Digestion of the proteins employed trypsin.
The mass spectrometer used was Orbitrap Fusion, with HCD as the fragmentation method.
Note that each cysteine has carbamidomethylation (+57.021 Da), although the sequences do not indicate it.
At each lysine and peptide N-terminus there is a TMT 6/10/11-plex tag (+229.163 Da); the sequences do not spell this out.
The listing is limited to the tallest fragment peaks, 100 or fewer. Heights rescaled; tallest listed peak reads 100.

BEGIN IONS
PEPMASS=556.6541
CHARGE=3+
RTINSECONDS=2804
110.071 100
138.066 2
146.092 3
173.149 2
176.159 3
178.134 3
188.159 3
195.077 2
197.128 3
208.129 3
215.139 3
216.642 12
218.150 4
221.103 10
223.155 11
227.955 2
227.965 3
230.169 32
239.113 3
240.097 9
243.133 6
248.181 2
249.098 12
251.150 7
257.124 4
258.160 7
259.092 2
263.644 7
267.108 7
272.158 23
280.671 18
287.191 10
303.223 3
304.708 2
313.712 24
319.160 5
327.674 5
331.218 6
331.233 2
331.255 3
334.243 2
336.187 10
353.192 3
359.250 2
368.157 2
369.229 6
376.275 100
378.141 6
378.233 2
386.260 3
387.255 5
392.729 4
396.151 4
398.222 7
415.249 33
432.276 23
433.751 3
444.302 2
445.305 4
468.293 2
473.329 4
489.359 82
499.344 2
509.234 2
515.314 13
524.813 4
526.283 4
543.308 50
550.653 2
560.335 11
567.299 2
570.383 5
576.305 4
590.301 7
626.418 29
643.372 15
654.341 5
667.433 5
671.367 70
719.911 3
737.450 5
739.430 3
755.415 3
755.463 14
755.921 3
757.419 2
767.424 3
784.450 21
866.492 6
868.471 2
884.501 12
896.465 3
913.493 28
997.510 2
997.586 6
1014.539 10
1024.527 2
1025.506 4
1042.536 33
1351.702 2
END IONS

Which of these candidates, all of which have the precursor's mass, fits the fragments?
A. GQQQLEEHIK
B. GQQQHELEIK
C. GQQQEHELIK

Select A (GQQQLEEHIK). b and y ions that find a matching peak: 16 for A, 8 for B and 8 for C.

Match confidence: 99%
Fragment assignments: 110.071 (H immonium), 215.139 (int(LE-CO)), 223.155 (int(HI-CO)), 230.169 (cleaved tag), 239.113 (int(EH-CO)), 243.133 (int(LE)), 249.098 (int(EH-H2O)), 251.150 (int(HI)), 257.124 (int(QQ)), 259.092 (int(EE)), 267.108 (int(EH)), 287.191 (b1), 313.712 (y3++), 359.250 (y1-NH3), 369.229 (y4-H2O++), 376.275 (y1), 378.141 (int(EEH-H2O)), 378.233 (y4++), 387.255 (a2), 396.151 (int(EEH)), 398.222 (b2-NH3), 415.249 (b2), 433.751 (y5-H2O++), 489.359 (y2), 509.234 (int(LEEH)), 515.314 (a3), 526.283 (b3-NH3), 543.308 (b3), 550.653 (parent-H2O+++), 590.301 (b8++), 626.418 (y3), 643.372 (a4), 654.341 (b4-NH3), 671.367 (b4), 737.450 (y4-H2O), 755.463 (y4), 767.424 (b5-NH3), 784.450 (b5), 866.492 (y5-H2O), 884.501 (y5), 896.465 (b6-NH3), 913.493 (b6), 997.586 (y6), 1014.539 (a7), 1024.527 (b7-H2O), 1025.506 (b7-NH3), 1042.536 (b7)